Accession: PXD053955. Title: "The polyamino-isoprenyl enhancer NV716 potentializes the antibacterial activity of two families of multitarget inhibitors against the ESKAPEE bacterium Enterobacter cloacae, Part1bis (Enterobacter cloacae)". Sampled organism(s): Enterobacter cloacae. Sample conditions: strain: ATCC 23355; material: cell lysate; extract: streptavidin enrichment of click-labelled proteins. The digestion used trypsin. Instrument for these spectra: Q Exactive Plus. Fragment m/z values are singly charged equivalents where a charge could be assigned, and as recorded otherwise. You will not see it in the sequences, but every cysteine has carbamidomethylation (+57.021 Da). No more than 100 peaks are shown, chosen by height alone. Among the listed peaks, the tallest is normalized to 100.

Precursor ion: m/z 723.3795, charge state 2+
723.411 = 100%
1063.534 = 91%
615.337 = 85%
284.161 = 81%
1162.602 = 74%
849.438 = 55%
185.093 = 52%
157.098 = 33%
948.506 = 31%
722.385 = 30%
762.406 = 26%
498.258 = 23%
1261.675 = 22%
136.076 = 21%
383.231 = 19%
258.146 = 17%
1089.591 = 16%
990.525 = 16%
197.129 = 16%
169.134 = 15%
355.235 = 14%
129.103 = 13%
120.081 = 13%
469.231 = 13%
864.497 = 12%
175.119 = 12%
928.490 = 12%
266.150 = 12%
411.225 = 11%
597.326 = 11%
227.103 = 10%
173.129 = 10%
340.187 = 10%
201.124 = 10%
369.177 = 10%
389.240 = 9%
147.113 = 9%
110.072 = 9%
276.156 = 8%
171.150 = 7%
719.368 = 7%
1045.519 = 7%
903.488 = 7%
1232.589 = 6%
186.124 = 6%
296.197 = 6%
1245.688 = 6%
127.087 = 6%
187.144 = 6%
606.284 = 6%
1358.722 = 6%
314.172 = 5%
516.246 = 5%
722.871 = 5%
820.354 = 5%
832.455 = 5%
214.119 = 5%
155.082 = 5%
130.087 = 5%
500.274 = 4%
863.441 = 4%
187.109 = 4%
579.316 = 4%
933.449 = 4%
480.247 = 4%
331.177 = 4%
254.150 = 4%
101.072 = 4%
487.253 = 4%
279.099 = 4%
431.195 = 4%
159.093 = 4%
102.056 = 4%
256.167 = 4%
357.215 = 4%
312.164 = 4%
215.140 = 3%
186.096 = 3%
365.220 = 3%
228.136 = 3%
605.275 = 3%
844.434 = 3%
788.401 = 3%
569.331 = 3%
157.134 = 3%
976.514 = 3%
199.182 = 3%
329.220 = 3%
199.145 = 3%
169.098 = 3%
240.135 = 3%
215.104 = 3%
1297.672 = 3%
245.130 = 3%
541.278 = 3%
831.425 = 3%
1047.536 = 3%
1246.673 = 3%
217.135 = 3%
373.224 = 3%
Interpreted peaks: y9 (1063.534) | y5 (615.337) | b3 (284.161) | y10 (1162.602) | y7 (849.438) | b2 (185.093) | a2 (157.098) | y8 (948.506) | y6 (762.406) | b5 (498.258) | y11 (1261.675) | b4 (383.231) | y2-H2O (258.146) | internal PV (197.129) | internal PV-CO (169.134) | a4 (355.235) | y1-H2O (129.103) | immonium F (120.081) | internal PEIE (469.231) | b3-H2O (266.150) | internal PVVD (411.225) | b6 (597.326) | internal PE (227.103) | internal PEI (340.187) | y3 (389.240) | y1 (147.113) | y2 (276.156) | internal VV-CO (171.150) | y9-H2O (1045.519) | internal PVV (296.197) | y12 (1358.722) | internal VVD (314.172) | y1-NH3 (130.087) | y4-H2O (500.274) | internal VS (187.109) | b6-H2O (579.316) | b5-H2O (480.247) | internal FPEI (487.253) | immonium E (102.056) | a3 (256.167) | b2+i (186.096) | b4-H2O (365.220) | a6 (569.331) | internal VV (199.145) | internal VS-H2O (169.098) | internal VD (215.104) | internal FP (245.130) | b8 (831.425) | internal FP-CO (217.135)
Sequence: SPVVDVSFPEIEK
Certainty: 99%
Modifications: none
Elemental formula: C66H104N14O22
Monoisotopic mass: 1444.7450 Da
Explained intensity: 67%
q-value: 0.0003
Source protein: tRNA-2-methylthio-N(6)-dimethylallyladenosine synthase (miaB, A0A2J0NT78)
Residues: 123-135
Observed mass: 1444.744 Da